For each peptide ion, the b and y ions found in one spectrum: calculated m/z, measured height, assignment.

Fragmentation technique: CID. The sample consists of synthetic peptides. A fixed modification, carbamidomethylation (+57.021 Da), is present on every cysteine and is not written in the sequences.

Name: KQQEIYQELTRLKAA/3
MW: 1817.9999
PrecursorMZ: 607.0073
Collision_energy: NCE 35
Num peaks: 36
257.161 51 b2
279.690 15 y5++
289.187 48 y3
314.177 28 b5++
330.214 58 y6++
385.219 119 b3
402.271 60 y4
451.277 109 y8++
459.738 81 b7++
514.262 362 b4
515.306 279 y9++
524.259 118 b8++
558.372 362 y5
580.801 223 b9++
627.346 209 b5
631.325 40 b10++
653.380 63 y11++
659.420 243 y6
709.375 253 b11++
717.901 93 y12++
765.917 170 b12++
772.504 274 y7
781.930 470 y13++
790.409 157 b6
829.965 999 b13++
845.960 592 y14++
865.483 142 b14++
901.547 161 y8
918.468 61 b7
1029.605 110 y9
1047.510 82 b8
1192.668 8 y10
1261.642 11 b10
1305.753 5 y11
1417.743 2 b11
1434.795 4 y12

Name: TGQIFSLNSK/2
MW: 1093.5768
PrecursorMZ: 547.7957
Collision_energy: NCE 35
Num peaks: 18
159.076 11 b2
234.145 44 y2
287.135 322 b3
348.188 175 y3
348.190 175 y6++
400.219 310 b4
404.732 2 y7++
461.272 112 y4
468.761 220 y8++
497.272 24 y9++
634.320 41 b6
695.372 999 y6
747.404 46 b7
808.456 544 y7
861.446 19 b8
936.515 37 y8
948.479 27 b9
993.536 13 y9

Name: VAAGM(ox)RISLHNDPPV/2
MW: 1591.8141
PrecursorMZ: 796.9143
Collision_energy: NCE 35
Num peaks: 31
299.171 2 b4
312.192 583 y3
427.219 31 y4
439.722 6 y8++
458.258 2 b9++
496.264 2 y9++
526.787 5 b10++
541.262 12 y5
574.315 3 y10++
583.809 57 b11++
602.308 18 b6
641.322 270 b12++
676.343 20 y12++
678.321 80 y6
689.848 129 b13++
711.862 41 y13++
715.392 45 b7
738.375 66 b14++
747.380 32 y14++
791.405 2 y7
802.424 2 b8
878.437 32 y8
915.508 92 b9
991.521 4 y9
1052.567 77 b10
1147.622 2 y10
1166.610 68 b11
1281.637 999 b12
1294.657 1 y11
1351.679 5 y12
1378.690 2 b13

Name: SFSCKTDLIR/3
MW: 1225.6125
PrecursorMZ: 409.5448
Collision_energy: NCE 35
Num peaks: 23
144.605 6 y2++
175.119 8 y1
201.147 4 y3++
235.108 155 b2
258.661 1 y4++
288.203 111 y2
305.636 3 b5++
309.184 7 y5++
322.140 22 b3
356.160 31 b6++
373.232 9 y6++
401.287 50 y3
413.674 1 b7++
453.247 37 y7++
470.216 9 b8++
496.763 999 y8++
516.314 34 y4
570.298 20 y9++
610.265 2 b5
617.362 3 y5
711.313 2 b6
745.457 1 y6
826.340 1 b7

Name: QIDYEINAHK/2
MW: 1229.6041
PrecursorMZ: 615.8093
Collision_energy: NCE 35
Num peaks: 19
242.150 166 b2
284.172 380 y2
355.209 103 y3
356.193 125 y6++
357.177 228 b3
469.252 969 y4
495.238 190 y8++
520.240 219 b4
542.757 167 b9++
582.336 438 y5
649.283 49 b5
711.378 158 y6
762.367 224 b6
874.442 551 y7
876.410 30 b7
947.447 247 b8
989.469 77 y8
1084.506 999 b9
1102.553 120 y9

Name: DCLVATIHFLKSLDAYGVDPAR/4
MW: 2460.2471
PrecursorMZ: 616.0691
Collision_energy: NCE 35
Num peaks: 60
175.119 7 y1
229.622 9 y4++
246.156 11 y2
276.065 158 b2
279.156 29 y5++
307.666 34 y6++
343.209 539 y3
389.149 159 b3
389.198 159 y7++
424.717 16 y8++
431.226 6 y12+++
433.569 7 b11+++
458.236 420 y4
468.921 13 y13+++
482.230 13 y9++
488.217 89 b4
500.274 14 b13+++
529.260 28 b9++
538.617 15 b14+++
557.304 103 y5
559.254 79 b5
562.296 60 b15+++
563.630 67 y15+++
582.288 12 y11++
616.650 1 b16+++
635.007 27 y17+++
635.657 197 b17+++
658.686 352 y18+++
660.302 47 b6
691.709 552 y19+++
693.366 20 b12++
702.878 20 y13++
729.404 999 y20+++
739.373 52 b20+++
773.386 36 b7
776.412 49 y14++
777.389 94 y7
782.747 27 y21+++
807.421 62 b14++
842.940 182 b15++
844.941 59 y15++
848.426 34 y8
910.445 15 b8
924.472 139 b16++
952.007 9 y17++
952.982 394 b17++
963.453 19 y9
987.526 19 y18++
1002.517 31 b18++
1037.060 1 y19++
1057.514 5 b9
1060.030 7 b19++
1076.537 4 y10
1093.602 1 y20++
1108.556 1 b20++
1170.598 64 b10
1173.617 5 y21++
1298.693 3 b11
1498.809 1 b13
1551.817 1 y14

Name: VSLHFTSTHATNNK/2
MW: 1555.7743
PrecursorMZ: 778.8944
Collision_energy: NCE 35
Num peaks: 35
261.156 57 y2
300.192 3 b3
375.199 100 y3
393.199 6 y7++
436.715 3 y8++
437.227 269 b8++
437.251 269 b4
476.246 234 y4
487.239 10 y9++
505.756 9 b9++
541.275 27 b10++
547.283 232 y5
560.773 54 y10++
584.319 362 b5
591.799 19 b11++
629.302 895 y11++
648.820 75 b12++
684.342 300 y6
685.367 524 b6
685.844 524 y12++
705.842 442 b13++
729.360 282 y13++
772.399 41 b7
785.390 52 y7
872.422 373 y8
873.446 172 b8
973.470 998 y9
1010.505 153 b9
1081.542 293 b10
1120.538 999 y10
1182.590 102 b11
1257.597 89 y11
1296.633 100 b12
1370.681 10 y12
1410.676 22 b13

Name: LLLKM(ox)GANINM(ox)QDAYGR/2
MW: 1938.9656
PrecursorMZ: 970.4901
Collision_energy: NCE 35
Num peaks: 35
340.259 106 b3
395.204 167 y3
429.249 26 b8++
466.241 759 y4
468.354 87 b4
485.706 19 y8++
542.813 40 b10++
581.268 131 y5
599.269 111 y10++
615.390 222 b5
616.331 16 b11++
663.299 53 y12++
680.360 90 b12++
709.326 236 y6
736.816 99 y13++
743.448 327 b7
773.392 104 b14++
800.864 579 y14++
856.362 277 y7
857.406 884 y15++
857.491 884 b8
883.434 137 b16++
1083.489 383 y9
1084.618 215 b10
1197.532 444 y10
1231.654 158 b11
1268.569 187 y11
1325.590 999 y12
1359.712 155 b12
1472.626 672 y13
1474.739 527 b13
1600.721 34 y14
1708.840 157 b15
1713.805 7 y15
1765.861 96 b16

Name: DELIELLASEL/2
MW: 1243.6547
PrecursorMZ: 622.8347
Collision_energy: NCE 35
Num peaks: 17
245.077 104 b2
261.145 47 y2
348.177 8 y3
358.161 42 b3
419.214 3 y4
471.245 52 b4
532.298 66 y5
600.288 999 b5
645.382 16 y6
713.372 33 b6
774.424 19 y7
826.456 14 b7
887.508 7 y8
897.493 18 b8
984.525 221 b9
1000.592 271 y9
1113.567 136 b10

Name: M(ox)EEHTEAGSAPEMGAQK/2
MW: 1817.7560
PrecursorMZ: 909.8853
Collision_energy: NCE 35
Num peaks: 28
275.171 41 y2
403.230 32 y4
406.128 34 b3
488.232 50 y10++
523.750 33 y11++
534.270 72 y5
543.187 36 b4
644.234 93 b5
663.313 74 y6
707.325 69 y14++
737.285 154 b14++
760.366 999 y7
771.846 144 y15++
773.277 397 b6
831.403 243 y8
844.314 385 b7
901.336 185 b8
918.435 57 y9
975.456 346 y10
988.368 132 b9
1046.494 329 y11
1059.405 230 b10
1175.536 313 y12
1276.584 263 y13
1285.500 99 b12
1416.541 161 b13
1544.599 144 b15
1672.658 173 b16

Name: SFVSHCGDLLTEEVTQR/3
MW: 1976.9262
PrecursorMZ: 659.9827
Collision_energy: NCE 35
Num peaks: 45
202.616 1 y3++
235.108 37 b2
252.150 3 y4++
303.178 194 y2
316.672 10 y5++
334.176 20 b3
381.193 39 y6++
388.163 14 b7++
404.225 812 y3
421.208 23 b4
431.717 245 y7++
488.259 166 y8++
502.219 144 b9++
503.294 598 y4
544.801 295 y9++
558.761 708 b10++
602.314 16 y10++
609.285 575 b11++
630.825 30 y11++
632.336 747 y5
673.806 151 b12++
710.840 30 y12++
718.298 18 b6
738.327 817 b13++
761.379 524 y6
775.319 51 b7
779.370 418 y13++
787.861 999 b14++
822.886 79 y14++
838.385 503 b15++
862.427 686 y7
872.420 153 y15++
890.346 160 b8
902.415 321 b16++
945.954 5 y16++
975.511 56 y8
1003.430 241 b9
1088.595 7 y9
1116.514 299 b10
1203.622 2 y10
1217.562 45 b11
1260.643 1 y11
1346.604 10 b12
1475.647 4 b13
1557.733 1 y13